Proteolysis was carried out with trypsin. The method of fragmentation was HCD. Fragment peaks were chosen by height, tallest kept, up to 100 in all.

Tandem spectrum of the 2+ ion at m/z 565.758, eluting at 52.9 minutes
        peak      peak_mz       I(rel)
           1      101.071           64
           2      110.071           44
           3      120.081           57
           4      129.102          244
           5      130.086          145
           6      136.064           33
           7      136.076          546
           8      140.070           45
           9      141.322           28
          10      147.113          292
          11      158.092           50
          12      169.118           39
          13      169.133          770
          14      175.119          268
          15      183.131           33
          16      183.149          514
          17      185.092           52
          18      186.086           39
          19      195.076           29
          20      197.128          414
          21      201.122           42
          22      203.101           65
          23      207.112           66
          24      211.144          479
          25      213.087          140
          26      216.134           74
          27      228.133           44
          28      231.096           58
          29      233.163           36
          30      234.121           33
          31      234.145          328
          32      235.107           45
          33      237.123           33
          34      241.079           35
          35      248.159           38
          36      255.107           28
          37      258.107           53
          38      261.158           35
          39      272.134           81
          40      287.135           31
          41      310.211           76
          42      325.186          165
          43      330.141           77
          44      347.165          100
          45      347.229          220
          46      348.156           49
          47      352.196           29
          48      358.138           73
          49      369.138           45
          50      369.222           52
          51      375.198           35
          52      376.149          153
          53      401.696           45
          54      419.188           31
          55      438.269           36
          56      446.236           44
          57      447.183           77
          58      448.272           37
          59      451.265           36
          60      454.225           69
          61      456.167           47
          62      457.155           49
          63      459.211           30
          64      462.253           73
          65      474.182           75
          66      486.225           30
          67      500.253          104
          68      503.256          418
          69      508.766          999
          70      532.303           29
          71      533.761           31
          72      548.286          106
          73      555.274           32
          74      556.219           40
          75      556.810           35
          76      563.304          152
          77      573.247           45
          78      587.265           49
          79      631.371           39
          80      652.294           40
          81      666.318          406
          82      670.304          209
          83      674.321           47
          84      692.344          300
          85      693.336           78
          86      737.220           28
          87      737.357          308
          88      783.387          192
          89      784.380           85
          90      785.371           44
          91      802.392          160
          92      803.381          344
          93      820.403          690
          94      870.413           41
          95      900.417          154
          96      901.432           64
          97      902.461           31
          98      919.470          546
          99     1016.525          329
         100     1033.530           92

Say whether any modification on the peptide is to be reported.
No.

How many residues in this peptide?
Number of residues: 10.

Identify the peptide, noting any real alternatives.
ETYAYGVGDR
Conf.: 0.99

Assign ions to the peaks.
Y immonium at 136.076, y1-NH3 at 158.092, y1 at 175.119, a2 at 203.101, b2-H2O at 213.087, b2 at 231.096, y2-H2O at 272.134, y3-NH3 at 330.141, y3 at 347.165, b3-H2O at 376.149, y4 at 446.236, b4-H2O at 447.183, y5-NH3 at 486.225, y5 at 503.256, y6 at 666.318, y7 at 737.357, y8 at 900.417
Apparently also in the isolation window: IPVQETDISK, 2+, precursor 565.31. Ions: y1 at 147.113, b2 at 211.144, y2 at 234.145, b3 at 310.211, y3 at 347.229, b4 at 438.269, y4 at 462.253, y5 at 563.304, y6 at 692.344, b7 at 783.387, y7 at 820.403, y8 at 919.470, y9 at 1016.525